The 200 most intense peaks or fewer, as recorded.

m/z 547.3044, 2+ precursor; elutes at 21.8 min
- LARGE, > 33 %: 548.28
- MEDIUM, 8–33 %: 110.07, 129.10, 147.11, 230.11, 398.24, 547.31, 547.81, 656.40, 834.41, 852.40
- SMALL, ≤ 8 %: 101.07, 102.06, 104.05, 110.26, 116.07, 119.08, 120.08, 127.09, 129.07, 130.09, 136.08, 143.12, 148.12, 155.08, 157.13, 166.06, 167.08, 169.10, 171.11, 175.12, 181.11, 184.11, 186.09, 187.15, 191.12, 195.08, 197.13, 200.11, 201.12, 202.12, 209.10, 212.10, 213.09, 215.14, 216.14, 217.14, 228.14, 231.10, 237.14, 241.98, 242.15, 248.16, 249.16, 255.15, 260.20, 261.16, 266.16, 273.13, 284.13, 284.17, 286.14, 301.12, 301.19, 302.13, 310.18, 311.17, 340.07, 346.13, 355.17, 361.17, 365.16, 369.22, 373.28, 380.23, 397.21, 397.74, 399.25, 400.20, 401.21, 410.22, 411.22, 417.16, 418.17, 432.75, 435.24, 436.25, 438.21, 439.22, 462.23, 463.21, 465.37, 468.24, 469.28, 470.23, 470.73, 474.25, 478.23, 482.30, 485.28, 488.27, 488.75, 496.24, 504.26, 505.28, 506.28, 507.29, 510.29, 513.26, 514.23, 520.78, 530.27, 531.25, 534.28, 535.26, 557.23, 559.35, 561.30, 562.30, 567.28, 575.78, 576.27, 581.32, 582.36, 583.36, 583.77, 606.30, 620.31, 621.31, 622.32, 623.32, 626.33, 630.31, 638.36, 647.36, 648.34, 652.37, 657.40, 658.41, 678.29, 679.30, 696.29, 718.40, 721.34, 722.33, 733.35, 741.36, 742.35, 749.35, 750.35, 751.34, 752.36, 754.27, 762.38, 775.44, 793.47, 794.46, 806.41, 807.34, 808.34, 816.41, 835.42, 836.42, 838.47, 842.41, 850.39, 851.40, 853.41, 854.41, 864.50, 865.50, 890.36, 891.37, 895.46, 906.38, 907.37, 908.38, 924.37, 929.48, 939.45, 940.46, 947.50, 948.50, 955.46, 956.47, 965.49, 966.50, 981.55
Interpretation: TQAHPADLIK - 99%
Modifications: none | Calculated monoisotopic mass: 1092.5928 Da | Mass error: +1.4 ppm | Backbone bonds with an ion: 8 of 9 | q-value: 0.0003 | Source protein: ATP-dependent Clp protease ATP-binding subunit ClpX (clpX, A0A4P6I2L7) | Protein positions: 285-294 | Termini: one end was not made by the enzyme
Explained peaks:
- 101.07: imm(Q)
- 110.07: imm(H)
- 129.10: y1-H2O
- 130.09: y1-NH3
- 147.11: y1
- 148.12: y1 iso1
- 202.12: a2
- 212.10: b2-H2O
- 213.09: b2-NH3
- 230.11: b2
- 260.20: y2
- 284.13: b3-NH3
- 361.17: b7++
- 373.28: y3
- 397.21: int. PADL
- 410.22: a4
- 411.22: a4 iso1
- 432.75: y8++
- 438.21: b4
- 474.25: b9++
- 488.27: y9-NH3++
- 510.29: int. PADLI
- 535.26: b5
- 547.31: parent++
- 547.81: parent++ iso1
- 559.35: y5
- 606.30: b6
- 656.40: y6
- 657.40: y6 iso1
- 658.41: y6 iso2
- 721.34: b7
- 775.44: y7-H2O
- 793.47: y7
- 816.41: b8-H2O
- 834.41: b8
- 835.42: b8 iso1
- 836.42: b8 iso2
- 864.50: y8
- 929.48: b9-H2O
- 947.50: b9
- 948.50: b9 iso1

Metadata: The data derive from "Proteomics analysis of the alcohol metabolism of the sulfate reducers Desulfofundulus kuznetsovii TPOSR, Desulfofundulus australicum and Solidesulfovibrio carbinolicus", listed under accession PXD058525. Sample conditions: material: cells; genotype: wild type; treatment: electron donor: methanol; dose: 20 mM; medium: sulfate basal medium with cobalt and vitamin B12; time: mid-exponential phase. enzyme=trypsin. MS instrument: Orbitrap Exploris 480 | fragmentation: HCD.